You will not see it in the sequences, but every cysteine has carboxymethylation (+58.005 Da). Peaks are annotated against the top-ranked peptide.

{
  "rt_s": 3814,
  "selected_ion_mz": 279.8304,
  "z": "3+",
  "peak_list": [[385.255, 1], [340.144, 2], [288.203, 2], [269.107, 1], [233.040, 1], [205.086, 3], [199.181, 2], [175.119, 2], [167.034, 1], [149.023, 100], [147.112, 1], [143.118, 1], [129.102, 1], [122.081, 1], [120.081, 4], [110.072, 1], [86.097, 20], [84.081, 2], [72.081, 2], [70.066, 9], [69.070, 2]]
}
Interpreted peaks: 86.097 imm L/I, 70.066 imm P, 175.119 y1, 340.144 b3, 288.203 y2, 385.255 y3, 269.107 b2, 110.072 imm H
Sequence: MHAIPLR
Reliability: confident, 98%
Other candidates: -
Elemental formula: C37H64N12O8S | Precursor mass error: +0.3 ppm | Intensity explained: 24% | Bond coverage: 5 of 6 | Precursor neutral mass: 836.469 Da | Order taken from the database: M1-H2

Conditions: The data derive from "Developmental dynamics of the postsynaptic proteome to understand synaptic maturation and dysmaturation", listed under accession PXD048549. Organisms in this study: Callithrix jacchus and Mus musculus. The study tracks how the protein composition of the postsynaptic density changes during brain development in mice (2 to 12 weeks) and common marmosets (0 to 24 months) using label-free proteomics of purified postsynaptic density fractions. This dataset holds a single marmoset brain run, so it supports no within-dataset comparison. The sample: health: normal; time: adult; extract: postsynaptic density fraction. Enzyme used for proteolysis: trypsin. MS2 spectra: HCD, acquired on Q Exactive HF-X.